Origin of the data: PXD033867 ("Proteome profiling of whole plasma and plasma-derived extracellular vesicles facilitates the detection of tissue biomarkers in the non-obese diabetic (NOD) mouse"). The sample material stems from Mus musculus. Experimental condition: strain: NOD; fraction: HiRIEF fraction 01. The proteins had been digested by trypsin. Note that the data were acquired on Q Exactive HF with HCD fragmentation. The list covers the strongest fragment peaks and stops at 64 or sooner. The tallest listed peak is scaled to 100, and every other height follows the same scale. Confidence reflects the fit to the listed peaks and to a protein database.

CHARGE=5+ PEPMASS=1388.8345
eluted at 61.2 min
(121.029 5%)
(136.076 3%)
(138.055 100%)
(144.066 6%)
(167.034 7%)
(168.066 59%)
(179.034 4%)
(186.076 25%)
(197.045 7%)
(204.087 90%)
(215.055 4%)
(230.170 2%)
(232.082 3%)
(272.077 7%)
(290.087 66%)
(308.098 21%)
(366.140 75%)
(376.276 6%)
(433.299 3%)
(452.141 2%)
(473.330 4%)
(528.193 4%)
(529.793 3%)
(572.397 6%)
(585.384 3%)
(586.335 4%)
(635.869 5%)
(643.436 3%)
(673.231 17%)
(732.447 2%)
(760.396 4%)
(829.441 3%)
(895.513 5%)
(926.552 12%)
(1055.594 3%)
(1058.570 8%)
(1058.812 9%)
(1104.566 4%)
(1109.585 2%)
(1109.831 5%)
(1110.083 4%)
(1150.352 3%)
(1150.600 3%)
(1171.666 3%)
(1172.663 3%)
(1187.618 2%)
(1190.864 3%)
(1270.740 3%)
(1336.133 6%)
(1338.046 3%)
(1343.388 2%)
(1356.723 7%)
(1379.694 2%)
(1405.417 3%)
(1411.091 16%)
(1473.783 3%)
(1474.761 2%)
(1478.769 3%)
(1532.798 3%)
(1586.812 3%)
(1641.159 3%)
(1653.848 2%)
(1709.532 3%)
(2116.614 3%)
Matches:
1) [TMT6plex]-ELIFYYLVMAQGSIIQTGNHTHQVEPGEAPVK[TMT6plex] carrying about 2910 Da of N-glycan of unsettled composition, taking the precursor as the M+2 isotope peak (90%)
Observed mass: 6939.136 Da
Fragment annotation: 136.08 (imm Y) | 138.06 (ox HexNAc fragment) | 144.07 (ox HexNAc fragment) | 168.07 (ox HexNAc-2H2O) | 186.08 (ox HexNAc-H2O) | 204.09 (ox HexNAc) | 230.17 (tag ion) | 290.09 (ox NeuGc-H2O) | 308.10 (ox NeuGc) | 366.14 (ox HexHexNAc) | 376.28 (y1) | 528.19 (ox Hex2HexNAc) | 572.40 (y3) | 585.38 (b3) | 643.44 (y4) | 732.45 (b4) | 829.44 (y13^2+) | 895.51 (b5) | 926.55 (y7) | 1055.59 (y8) | 1058.57 (b6) | 1171.67 (b7) | 1172.66 (b7 M+1) | 1270.74 (b8) | 1343.39 (Y0^3+) | 1379.69 (y24^2+) | 1411.09 (Y1^3+) | 1478.77 (b24-NH3^2+) | 1532.80 (Y3^3+) | 1586.81 (Y4^3+)